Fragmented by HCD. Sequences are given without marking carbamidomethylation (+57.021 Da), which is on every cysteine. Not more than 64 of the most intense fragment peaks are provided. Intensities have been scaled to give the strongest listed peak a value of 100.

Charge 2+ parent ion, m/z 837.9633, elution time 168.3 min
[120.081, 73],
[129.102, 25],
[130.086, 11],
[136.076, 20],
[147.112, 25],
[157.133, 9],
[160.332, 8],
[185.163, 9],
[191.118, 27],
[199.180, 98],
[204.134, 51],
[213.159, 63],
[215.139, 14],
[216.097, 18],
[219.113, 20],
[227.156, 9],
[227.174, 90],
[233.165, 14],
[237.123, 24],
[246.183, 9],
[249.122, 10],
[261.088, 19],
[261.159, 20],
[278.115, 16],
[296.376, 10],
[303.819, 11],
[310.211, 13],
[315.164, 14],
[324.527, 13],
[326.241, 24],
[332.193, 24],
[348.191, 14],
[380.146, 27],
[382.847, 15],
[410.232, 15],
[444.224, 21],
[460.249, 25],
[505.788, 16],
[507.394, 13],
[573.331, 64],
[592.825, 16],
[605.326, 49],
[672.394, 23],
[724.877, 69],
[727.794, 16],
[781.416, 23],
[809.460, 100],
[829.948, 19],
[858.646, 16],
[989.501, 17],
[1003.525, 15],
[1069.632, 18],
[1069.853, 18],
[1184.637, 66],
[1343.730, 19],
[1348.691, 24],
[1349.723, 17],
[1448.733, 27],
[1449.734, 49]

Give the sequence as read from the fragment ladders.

With a charge of 2+, the precursor at m/z 837.9633 amounts to 1673.912 Da as a neutral molecule.

y ions read from the C-terminal end; the starting point is water plus a proton (19.018):
y1 147.112: +128.094 = K
y2 204.134: +57.022 = G
y3 332.193: +128.059 = Q
y4 460.249: +128.056 = Q
y5 573.331: +113.082 = L/I
y6 672.394: +99.063 = V
y7 809.460: +137.066 = H
y? 1184.637: +375.177 = residues left unassigned
y? 1448.733: +264.096 = possibly T + Y
From the final y ion to the full peptide (MH+): 226.19 = a gap consistent with L/I + L/I

The b-ion series, read from the N-terminus, with a start of 1.007 (one proton):
b2 227.174: +226.167 = a gap consistent with L/I + L/I
b? 1003.525: +776.351 = residues left unassigned
b? 1343.730: +340.205 = residues left unassigned
Step from the last b ion to MH+ less water: 313.18 = residues left unassigned

Combined: <226.167><264.096><375.177>HVLQQGK. These steps give only the mass of each gap. Leu and Ile weigh the same, so both are written L.

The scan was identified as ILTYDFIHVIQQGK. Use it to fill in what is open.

226.167 = IL (calculated 226.168)
264.096 = TY (calculated 264.111)
375.177 = DFI (calculated 375.179)
Total: 1673.914 Da calculated, 1673.912 Da from the precursor.

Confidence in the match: 0.99
Ions assigned:
m/z 120.081: immonium F
m/z 129.102: y1-H2O
m/z 130.086: y1-NH3
m/z 136.076: immonium Y
m/z 147.112: y1
m/z 185.163: VI-CO internal
m/z 199.180: a2
m/z 204.134: y2
m/z 213.159: VI internal
m/z 215.139: LT internal
m/z 227.174: b2
m/z 233.165: FI-CO internal
m/z 261.159: FI internal
m/z 310.211: b3-H2O
m/z 315.164: y3-NH3
m/z 332.193: y3
m/z 380.146: TYD internal
m/z 460.249: y4
m/z 573.331: y5
m/z 592.825: y10++
m/z 672.394: y6
m/z 724.877: y12++
m/z 781.416: y13++
m/z 809.460: y7
m/z 1003.525: b8
m/z 1184.637: y10
m/z 1343.730: b11
m/z 1448.733: y12